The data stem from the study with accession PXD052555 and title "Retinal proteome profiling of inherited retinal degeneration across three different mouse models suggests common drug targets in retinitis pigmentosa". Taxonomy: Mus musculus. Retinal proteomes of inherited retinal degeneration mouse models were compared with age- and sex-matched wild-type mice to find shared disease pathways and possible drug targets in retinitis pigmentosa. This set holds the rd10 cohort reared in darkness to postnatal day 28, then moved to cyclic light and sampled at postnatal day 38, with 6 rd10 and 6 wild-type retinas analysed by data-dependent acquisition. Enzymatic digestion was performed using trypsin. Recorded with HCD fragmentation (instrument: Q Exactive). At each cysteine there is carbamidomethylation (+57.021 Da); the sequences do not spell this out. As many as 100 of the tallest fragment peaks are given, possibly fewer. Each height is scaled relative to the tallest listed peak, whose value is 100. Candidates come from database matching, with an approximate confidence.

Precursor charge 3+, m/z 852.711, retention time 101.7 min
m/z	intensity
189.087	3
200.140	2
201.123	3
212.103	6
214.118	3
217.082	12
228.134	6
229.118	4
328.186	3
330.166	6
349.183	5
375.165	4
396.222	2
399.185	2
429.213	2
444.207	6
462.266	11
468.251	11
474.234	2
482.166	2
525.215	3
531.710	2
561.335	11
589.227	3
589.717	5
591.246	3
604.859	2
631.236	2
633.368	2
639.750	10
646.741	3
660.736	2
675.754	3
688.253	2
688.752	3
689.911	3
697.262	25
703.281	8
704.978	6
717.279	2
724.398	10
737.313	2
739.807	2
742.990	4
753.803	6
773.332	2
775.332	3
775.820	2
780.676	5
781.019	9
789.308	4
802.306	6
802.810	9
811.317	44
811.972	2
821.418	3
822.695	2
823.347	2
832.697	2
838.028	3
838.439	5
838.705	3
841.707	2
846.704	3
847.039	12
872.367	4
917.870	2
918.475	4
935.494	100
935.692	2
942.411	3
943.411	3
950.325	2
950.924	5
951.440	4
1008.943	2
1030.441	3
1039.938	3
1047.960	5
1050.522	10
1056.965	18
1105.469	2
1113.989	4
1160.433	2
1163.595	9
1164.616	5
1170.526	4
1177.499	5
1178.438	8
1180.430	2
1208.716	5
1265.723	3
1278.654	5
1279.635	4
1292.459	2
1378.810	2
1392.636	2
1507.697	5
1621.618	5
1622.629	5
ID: TDLNPDNLQGGDDLDPNYVLSSR with a calcium ion in place of two protons (+37.947 Da); the site is not settled
Confidence: 90%
Protein: Creatine kinase B-type (Ckb, Q04447)
Protein's organism: Mus musculus
Precursor neutral mass: 2555.111 Da
Labelled peaks: a2 (189.087) | internal LN-CO (200.140) | internal LS (201.123) | internal NP (212.103) | b2 (217.082) | internal LN (228.134) | internal DL (229.118) | b3 (330.166) | y3 (349.183) | internal PNY (375.165) | b4 (444.207) | y4 (462.266) | y8^2 (468.251) | internal PNYV (474.234) | y5 (561.335) | y6 (724.398) | y20^3 (742.990) | y7-NH3 (821.418) | y7 (838.439) | precursor-H2O^3 (846.704) | precursor-NH3^3 (847.039) | y8-NH3 (918.475) | y8 (935.494) | y19-H2O^2 (1047.960) | y9 (1050.522) | y19^2 (1056.965) | y20-NH3^2 (1105.469) | y20^2 (1113.989) | y10 (1163.595) | y21^2 (1170.526) | y14 (1507.697) | b15 (1621.618) | b15+i (1622.629)